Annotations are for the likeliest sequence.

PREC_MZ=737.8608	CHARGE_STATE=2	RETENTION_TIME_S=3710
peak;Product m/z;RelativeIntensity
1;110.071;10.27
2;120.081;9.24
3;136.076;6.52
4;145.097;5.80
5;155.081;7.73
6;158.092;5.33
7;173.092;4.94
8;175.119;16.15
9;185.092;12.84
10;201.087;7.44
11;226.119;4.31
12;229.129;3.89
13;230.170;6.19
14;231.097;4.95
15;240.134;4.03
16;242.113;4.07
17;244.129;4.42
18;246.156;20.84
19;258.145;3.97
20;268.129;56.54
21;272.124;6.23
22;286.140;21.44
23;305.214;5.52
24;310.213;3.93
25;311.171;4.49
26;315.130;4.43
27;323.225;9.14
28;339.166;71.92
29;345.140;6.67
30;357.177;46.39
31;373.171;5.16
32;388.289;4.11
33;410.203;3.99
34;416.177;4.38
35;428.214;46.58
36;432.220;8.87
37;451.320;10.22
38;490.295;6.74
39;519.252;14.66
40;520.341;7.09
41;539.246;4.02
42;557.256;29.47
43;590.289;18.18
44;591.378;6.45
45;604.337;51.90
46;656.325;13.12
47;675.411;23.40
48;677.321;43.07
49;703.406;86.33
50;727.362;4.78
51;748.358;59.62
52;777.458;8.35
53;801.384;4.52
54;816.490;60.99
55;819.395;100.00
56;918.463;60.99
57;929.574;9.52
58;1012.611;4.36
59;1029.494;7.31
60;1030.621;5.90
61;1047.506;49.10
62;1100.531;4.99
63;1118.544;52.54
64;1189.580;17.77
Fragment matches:
175.119,y1+
246.156,y2+
432.220,y4+
519.252,y5+
590.289,y6+
677.321,y7+
748.358,y8+
819.395,y9+
410.203,y9++
918.463,y10+
1047.506,y11+
1118.544,y12+
1189.580,y13+
185.092,b2+
286.140,b3+
357.177,b4+
428.214,b5+
557.256,b6+
656.325,b7+
727.362,b8+
1100.531,b13+
158.092,y1-NH3+
229.129,y2-NH3+
801.384,y9-H2O+
1029.494,y11-H2O+
268.129,b3-H2O+
339.166,b4-H2O+
539.246,b6-H2O+
258.145,a3+
145.097,internal AT-CO
155.081,internal AT-H2O
173.092,internal AT
201.087,internal AE
226.119,internal ATA-H2O
244.129,internal ATA
272.124,internal AAE
345.140,internal ASGE
373.171,internal TAAE
Candidate: (ac)-AATAAEVAASASGEAR
Confidence in the match: 0.99
Other candidates: nothing close
Molecular formula: C59H99N19O25
Calculated monoisotopic mass: 1473.7060 Da
Precursor error: +0.7 ppm
Matched intensity: 70%
Backbone bonds with an ion: 14 of 15
Protein match: Hypoxia inducible factor 1 subunit alpha inhibitor (Hif1an, B0BNG5)
Protein positions: 32-47
Observed mass: 1473.707 Da
Residues the ladder does not order: A1-A2

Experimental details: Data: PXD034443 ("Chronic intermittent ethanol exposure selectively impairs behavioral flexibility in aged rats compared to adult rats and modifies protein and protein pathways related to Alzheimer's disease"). Source species: Rattus norvegicus. Conditions of this sample: material: hippocampus; time: young adult (8 weeks old at start); tmt mix: ethanol gavage and water gavage rats; fraction: 24. The proteins had been digested by trypsin. MS used: Q Exactive HF.